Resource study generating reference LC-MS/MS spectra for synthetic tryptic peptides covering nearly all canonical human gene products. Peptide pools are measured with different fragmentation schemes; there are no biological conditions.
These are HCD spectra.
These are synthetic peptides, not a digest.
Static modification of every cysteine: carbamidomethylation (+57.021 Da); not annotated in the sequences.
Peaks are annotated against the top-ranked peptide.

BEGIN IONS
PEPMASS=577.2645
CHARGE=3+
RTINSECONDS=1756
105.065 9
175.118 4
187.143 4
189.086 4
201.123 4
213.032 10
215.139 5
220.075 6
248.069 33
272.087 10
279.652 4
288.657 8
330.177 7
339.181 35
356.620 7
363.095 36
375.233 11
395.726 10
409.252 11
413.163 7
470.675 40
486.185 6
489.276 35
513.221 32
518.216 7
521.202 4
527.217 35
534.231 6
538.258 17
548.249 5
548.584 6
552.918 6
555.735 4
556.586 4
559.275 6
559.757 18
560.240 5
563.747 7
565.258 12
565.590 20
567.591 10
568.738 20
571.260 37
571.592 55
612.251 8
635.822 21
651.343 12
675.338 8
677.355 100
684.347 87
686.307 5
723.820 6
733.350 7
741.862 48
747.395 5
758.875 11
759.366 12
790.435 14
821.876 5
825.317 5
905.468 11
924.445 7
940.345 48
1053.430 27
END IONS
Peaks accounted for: {"y1": 175.118, "IT-CO internal": 187.143, "TS internal": 189.086, "TV internal": 201.123, "IT internal": 215.139, "a2": 220.075, "b2": 248.069, "y5-H2O²⁺": 279.652, "y5²⁺": 288.657, "y6-H2O²⁺": 330.177, "y6²⁺": 339.181, "b6²⁺": 356.620, "b3": 363.095, "y3": 375.233, "y7²⁺": 395.726, "b7²⁺": 413.163, "b8²⁺": 470.675, "y4": 489.276, "b9-H2O²⁺": 518.216, "b9²⁺": 527.217, "y14³⁺": 548.249, "y14³⁺+i": 548.584, "b10-H2O²⁺": 568.738, "prec-H2O³⁺": 571.260, "prec-NH3³⁺": 571.592, "b11-H2O²⁺": 612.251, "y11²⁺": 635.822, "y12-H2O²⁺": 675.338, "y6": 677.355, "y12²⁺": 684.347, "y13-NH3²⁺": 733.350, "y13²⁺": 741.862, "y7": 790.435, "y14²⁺": 821.876, "b7": 825.317, "y8": 905.468, "b8": 940.345, "b9": 1053.430}
Sequences that fit: {"SCDPHDLDITSNTVR": "very strong"}
PTMs: only the fixed ones | Monoisotopic mass: 1728.7737 Da | Precursor mass error: -1.2 ppm | Backbone bonds with an ion: 12 of 14